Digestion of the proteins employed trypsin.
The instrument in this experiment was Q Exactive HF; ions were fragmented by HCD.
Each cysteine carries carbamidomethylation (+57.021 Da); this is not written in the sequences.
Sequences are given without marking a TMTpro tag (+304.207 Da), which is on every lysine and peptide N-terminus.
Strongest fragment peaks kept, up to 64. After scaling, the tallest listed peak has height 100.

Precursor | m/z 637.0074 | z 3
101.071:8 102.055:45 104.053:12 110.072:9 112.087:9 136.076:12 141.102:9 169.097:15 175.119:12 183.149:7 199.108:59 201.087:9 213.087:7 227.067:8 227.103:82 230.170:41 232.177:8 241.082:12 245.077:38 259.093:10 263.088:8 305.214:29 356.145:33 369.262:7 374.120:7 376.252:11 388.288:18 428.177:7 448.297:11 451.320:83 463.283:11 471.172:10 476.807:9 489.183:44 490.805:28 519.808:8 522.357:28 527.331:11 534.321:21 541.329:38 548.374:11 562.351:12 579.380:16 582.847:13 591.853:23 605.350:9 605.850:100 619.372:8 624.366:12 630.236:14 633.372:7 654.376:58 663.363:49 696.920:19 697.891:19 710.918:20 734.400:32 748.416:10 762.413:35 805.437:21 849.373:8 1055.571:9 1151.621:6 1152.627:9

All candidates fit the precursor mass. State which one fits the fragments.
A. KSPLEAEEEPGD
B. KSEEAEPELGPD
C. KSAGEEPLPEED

C fits best.

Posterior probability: 0.99
Labelled peaks: 605.850 [b6++], 654.376 [b7++], 102.055 [imm(E)], 489.183 [y4], 245.077 [y2-H2O], 541.329 [b5++], 356.145 [internal EEP], 305.214 [cleaved tag], 710.918 [b8++], 448.297 [b3++], 471.172 [y4-H2O], 476.807 [b4++], 263.088 [y2], 369.262 [b1++], 374.120 [y3-H2O]